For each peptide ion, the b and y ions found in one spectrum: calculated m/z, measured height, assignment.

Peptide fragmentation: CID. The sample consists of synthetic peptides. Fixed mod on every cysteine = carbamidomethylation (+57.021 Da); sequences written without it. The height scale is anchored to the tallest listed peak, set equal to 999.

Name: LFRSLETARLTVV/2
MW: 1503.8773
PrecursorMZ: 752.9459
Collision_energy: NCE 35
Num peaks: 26
261.160 30 b(2)
318.202 61 y(3)
329.716 61 y(6)²⁺
373.713 91 b(6)²⁺
417.261 212 b(3)
424.237 61 b(7)²⁺
459.756 61 b(8)²⁺
501.303 91 y(9)²⁺
504.293 121 b(4)
537.806 545 b(9)²⁺
587.388 121 y(5)
594.348 61 b(10)²⁺
617.377 363 b(5)
622.870 303 y(11)²⁺
644.872 333 b(11)²⁺
658.425 575 y(6)
694.406 999 b(12)²⁺
696.404 212 y(12)²⁺
746.420 394 b(6)
759.472 424 y(7)
847.467 151 b(7)
888.515 272 y(8)
918.504 182 b(8)
1001.599 212 y(9)
1088.631 726 y(10)
1187.690 151 b(10)

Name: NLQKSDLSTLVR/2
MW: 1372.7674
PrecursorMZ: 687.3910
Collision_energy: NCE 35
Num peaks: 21
274.187 60 y(2)
343.677 20 b(6)²⁺
356.193 310 b(3)
387.271 100 y(3)
443.735 10 b(8)²⁺
484.288 370 b(4)
488.319 160 y(4)
509.798 10 y(9)²⁺
571.320 80 b(5)
573.828 30 y(10)²⁺
575.351 280 y(5)
600.335 20 b(11)²⁺
630.370 460 y(11)²⁺
799.431 140 b(7)
803.462 200 y(7)
886.463 70 b(8)
890.494 699 y(8)
987.511 60 b(9)
1018.589 999 y(9)
1100.595 60 b(10)
1199.663 150 b(11)

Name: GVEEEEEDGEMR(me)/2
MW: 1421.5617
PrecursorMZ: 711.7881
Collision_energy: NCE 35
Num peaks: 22
286.140 80 b(3)
320.175 120 y(2)
415.182 200 b(4)
449.218 639 y(3)
504.701 60 y(8)²⁺
506.239 180 y(4)
544.225 360 b(5)
569.222 40 y(9)²⁺
621.266 310 y(5)
633.743 809 y(10)²⁺
673.268 470 b(6)
683.277 60 y(11)²⁺
750.309 999 y(6)
802.310 140 b(7)
879.351 969 y(7)
917.337 140 b(8)
974.359 320 b(9)
1008.394 689 y(8)
1103.401 100 b(10)
1137.436 609 y(9)
1234.442 70 b(11)
1266.479 130 y(10)

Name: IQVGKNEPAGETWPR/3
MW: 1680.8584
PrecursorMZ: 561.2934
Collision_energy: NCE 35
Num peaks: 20
242.150 220 b(2)
272.172 30 y(2)
341.218 60 b(3)
385.214 20 b(7)²⁺
433.740 30 b(8)²⁺
457.230 130 y(8)²⁺
458.251 60 y(3)
469.259 90 b(9)²⁺
497.769 20 b(10)²⁺
526.335 10 b(5)
612.815 30 b(12)²⁺
671.331 440 y(12)²⁺
688.341 30 y(5)
720.865 999 y(13)²⁺
745.363 130 y(6)
769.420 70 b(7)
784.894 80 y(14)²⁺
816.400 30 y(7)
913.453 40 y(8)
937.510 10 b(9)